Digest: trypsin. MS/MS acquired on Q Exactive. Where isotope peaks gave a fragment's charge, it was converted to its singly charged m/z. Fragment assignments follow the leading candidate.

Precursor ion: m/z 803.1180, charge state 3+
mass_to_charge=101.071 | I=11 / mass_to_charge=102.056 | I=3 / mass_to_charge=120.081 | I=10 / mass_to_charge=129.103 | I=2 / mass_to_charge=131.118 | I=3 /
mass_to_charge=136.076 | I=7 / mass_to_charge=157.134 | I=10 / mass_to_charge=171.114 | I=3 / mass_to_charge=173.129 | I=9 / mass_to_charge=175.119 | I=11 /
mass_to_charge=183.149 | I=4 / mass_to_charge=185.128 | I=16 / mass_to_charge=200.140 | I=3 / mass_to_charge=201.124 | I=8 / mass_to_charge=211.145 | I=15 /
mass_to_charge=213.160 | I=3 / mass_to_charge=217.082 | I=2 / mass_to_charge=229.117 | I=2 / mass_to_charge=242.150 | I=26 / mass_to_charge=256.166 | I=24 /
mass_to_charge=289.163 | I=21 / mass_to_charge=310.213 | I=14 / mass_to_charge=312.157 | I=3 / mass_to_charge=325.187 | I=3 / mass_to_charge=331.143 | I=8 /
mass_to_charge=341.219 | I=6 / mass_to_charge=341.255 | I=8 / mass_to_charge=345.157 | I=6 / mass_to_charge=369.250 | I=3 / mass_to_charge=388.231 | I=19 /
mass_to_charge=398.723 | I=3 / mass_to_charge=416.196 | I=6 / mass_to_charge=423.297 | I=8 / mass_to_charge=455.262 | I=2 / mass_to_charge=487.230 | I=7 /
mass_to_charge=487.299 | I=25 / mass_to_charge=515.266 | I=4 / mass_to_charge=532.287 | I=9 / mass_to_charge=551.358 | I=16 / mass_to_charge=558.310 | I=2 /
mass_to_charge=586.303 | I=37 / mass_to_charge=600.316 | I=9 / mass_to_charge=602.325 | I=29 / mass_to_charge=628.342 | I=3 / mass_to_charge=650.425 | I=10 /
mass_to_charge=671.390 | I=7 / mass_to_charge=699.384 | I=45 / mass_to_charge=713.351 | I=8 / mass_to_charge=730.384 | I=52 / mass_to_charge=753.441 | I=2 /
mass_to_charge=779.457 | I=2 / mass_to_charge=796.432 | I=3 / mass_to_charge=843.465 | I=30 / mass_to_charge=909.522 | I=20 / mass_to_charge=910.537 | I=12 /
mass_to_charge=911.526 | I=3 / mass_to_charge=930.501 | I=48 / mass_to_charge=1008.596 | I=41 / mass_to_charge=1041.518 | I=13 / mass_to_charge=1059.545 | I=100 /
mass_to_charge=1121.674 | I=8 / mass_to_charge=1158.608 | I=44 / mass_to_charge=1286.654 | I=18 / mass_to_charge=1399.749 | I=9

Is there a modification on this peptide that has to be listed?
Yes, it carries carbamidomethylation on C5.

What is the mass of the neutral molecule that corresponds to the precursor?
2406.332 Da, found by subtracting 1.00728 from the m/z and multiplying the difference by 3.

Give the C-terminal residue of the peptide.
Residue: arginine (R).

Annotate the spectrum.
mz,ion
175.119,y1
289.163,y2
388.231,y3
487.299,y4
602.325,y5
730.384,y6
843.465,y7
930.501,y8
1059.545,y9
1158.608,y10
1399.749,y12
185.128,b2
256.166,b3
369.250,b4
600.316,b6
699.384,b7
796.432,b8
909.522,b9
1008.596,b10
1121.674,b11
713.351,y6-NH3
157.134,a2
341.255,a4
671.390,a7
171.114,internal AV
173.129,internal SL-CO
183.149,internal PL-CO
201.124,internal SL
211.145,internal PL
213.160,internal LV
217.082,internal ES
229.117,internal VE
242.150,internal LQ
310.213,internal VPL
331.143,internal C(+57.02)AV
341.219,internal VLQ
345.157,internal AIC(+57.02)
416.196,internal AAIC(+57.02)
423.297,internal PLVL
551.358,internal PLVLQ
650.425,internal PLVLQV
101.071,Imm-Q
102.056,Imm-E

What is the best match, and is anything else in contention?
LAAIC(+57.02)AVPLVLQVESLQDVVNR 0.99

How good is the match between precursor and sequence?
Using the theoretical m/z of 803.1174, one obtains an error of +0.7 ppm.